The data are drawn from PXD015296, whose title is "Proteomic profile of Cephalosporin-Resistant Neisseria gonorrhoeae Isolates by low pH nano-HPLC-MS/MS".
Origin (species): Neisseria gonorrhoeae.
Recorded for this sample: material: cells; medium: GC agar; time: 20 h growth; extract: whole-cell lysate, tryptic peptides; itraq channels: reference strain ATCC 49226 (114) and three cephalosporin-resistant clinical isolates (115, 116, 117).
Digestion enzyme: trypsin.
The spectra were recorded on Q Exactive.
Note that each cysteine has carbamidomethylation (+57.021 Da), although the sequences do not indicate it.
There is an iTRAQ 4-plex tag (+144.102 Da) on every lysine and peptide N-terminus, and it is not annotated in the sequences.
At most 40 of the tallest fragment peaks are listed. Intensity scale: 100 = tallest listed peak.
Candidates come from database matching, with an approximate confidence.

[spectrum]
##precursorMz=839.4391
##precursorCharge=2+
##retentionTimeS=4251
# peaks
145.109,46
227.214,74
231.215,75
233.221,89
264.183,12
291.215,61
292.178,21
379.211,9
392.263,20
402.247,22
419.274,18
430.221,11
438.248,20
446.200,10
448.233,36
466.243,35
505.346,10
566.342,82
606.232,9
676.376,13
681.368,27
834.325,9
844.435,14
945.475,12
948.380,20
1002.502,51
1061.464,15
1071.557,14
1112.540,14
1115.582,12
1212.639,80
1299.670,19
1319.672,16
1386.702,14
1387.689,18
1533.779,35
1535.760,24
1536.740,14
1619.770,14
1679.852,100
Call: FSSPLGTYDFQK
Confidence: firm
Formula: C73[13C]6H116N16[15N]2O22
Error: -1.0 ppm
Backbone bonds with an ion: 11 of 11
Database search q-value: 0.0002
From protein: Histidinol dehydrogenase (hisD, Q5F7D8)
Taxon: Neisseria gonorrhoeae
Neutral mass: 1676.864 Da
Order taken from the database: none
Interpreted peaks:
145.109	cleaved tag
264.183	a1
291.215	y1
292.178	b1
379.211	b2
402.247	y2-NH3
419.274	y2
438.248	a3
448.233	b3-H2O
466.243	b3
566.342	y3
676.376	b5
681.368	y4
844.435	y5
945.475	y6
1002.502	y7
1112.540	b9
1115.582	y8
1212.639	y9
1299.670	y10
1386.702	y11